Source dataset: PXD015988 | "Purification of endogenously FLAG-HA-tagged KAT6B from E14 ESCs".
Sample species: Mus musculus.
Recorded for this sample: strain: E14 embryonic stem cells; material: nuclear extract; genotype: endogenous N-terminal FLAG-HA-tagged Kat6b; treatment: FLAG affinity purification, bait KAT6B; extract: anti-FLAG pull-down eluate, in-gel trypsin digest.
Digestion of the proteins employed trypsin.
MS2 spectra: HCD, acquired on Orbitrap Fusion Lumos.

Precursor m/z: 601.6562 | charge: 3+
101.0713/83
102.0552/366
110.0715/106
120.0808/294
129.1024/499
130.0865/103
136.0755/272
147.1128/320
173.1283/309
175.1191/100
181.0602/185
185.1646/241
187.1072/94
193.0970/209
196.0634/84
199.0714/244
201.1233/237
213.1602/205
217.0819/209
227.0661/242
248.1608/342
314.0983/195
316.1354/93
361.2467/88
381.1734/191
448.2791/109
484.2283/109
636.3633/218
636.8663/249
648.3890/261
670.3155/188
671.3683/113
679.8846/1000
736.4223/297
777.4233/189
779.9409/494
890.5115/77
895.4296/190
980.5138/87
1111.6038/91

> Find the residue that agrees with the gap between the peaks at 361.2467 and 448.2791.
The gap equals 87.0324 and corresponds to serine (S), which has a residue mass of 87.0320.

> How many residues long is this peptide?
16 residues.

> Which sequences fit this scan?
{"EDSLSRPQLESLSITK": "99%"}

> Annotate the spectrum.
| m/z | ion |
|---|---|
| 101.0713 | imm. Q |
| 102.0552 | a1 |
| 129.1024 | y1-H2O |
| 130.0865 | y1-NH3 |
| 147.1128 | y1 |
| 173.1283 | int(SL-CO) |
| 201.1233 | int(SL) |
| 217.0819 | a2 |
| 227.0661 | b2-H2O |
| 248.1608 | y2 |
| 314.0983 | b3-H2O |
| 361.2467 | y3 |
| 448.2791 | y4 |
| 636.3633 | y11++ |
| 636.8663 | y11++ iso1 |
| 648.3890 | y6 |
| 670.3155 | b6-H2O |
| 671.3683 | y12-NH3++ |
| 679.8846 | y12++ |
| 736.4223 | y13++ |
| 777.4233 | y7 |
| 779.9409 | y14++ |
| 890.5115 | y8 |
| 895.4296 | b8-H2O |

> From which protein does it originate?
Probable helicase senataxin (Setx, A2AKX3), residues 1513 to 1528.

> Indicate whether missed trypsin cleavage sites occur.
None were missed.

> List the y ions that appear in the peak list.
y1, y2, y3, y4, y6, y7, y8, y11, y12, y13 and y14.